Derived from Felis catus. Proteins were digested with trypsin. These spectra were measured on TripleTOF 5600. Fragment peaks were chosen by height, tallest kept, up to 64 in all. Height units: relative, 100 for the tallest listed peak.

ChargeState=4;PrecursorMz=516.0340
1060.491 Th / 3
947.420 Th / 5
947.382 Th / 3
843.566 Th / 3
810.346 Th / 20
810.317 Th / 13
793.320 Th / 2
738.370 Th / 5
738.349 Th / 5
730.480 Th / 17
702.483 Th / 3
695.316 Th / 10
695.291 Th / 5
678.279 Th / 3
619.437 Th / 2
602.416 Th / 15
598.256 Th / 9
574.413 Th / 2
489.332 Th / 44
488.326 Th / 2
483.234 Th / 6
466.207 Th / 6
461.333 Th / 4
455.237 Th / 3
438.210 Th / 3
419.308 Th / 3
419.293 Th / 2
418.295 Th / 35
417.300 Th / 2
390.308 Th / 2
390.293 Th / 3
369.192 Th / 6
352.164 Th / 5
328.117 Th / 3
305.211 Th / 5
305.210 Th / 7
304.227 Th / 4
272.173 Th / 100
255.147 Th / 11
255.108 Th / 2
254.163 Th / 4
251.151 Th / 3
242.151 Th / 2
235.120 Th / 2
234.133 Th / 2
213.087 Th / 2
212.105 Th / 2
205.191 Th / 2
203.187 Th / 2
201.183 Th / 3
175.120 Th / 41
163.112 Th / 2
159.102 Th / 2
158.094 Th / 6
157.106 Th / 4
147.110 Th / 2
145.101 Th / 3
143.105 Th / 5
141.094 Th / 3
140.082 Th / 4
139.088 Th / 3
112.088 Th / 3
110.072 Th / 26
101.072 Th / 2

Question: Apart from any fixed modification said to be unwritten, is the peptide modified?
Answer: Yes, as follows: an iTRAQ 8-plex tag on the N-terminus.

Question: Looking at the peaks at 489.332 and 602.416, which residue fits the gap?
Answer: Delta = 113.084; match: leucine or isoleucine (L/I) (residue mass 113.084).

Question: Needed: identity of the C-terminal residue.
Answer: Arginine (R).

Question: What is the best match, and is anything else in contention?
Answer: [iTRAQ8plex]-LALQLHPDRNPDDPR [near certain, 99%]

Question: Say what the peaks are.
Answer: 101.072 = Q immonium, 110.072 = H immonium, 112.088 = R-NH3 immonium, 158.094 = y1-NH3, 175.120 = y1, 212.105 = internal-NP, 213.087 = internal-PD, 235.120 = internal-HP, 242.151 = internal-LQ, 251.151 = internal-LH, 254.163 = y2-H2O, 255.147 = y2-NH3, 272.173 = y2, 328.117 = internal-PDD, 369.192 = y3-H2O, 390.308 = a1, 418.295 = b1, 461.333 = a2, 483.234 = internal-PDRN, 489.332 = b2, 602.416 = b3, 695.316 = y6-H2O, 702.483 = a4, 730.480 = b4, 843.566 = b5

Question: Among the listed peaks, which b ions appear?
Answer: b1, b2, b3, b4 and b5.

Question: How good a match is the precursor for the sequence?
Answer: Error in ppm: 0.0 (calculated m/z 516.0340).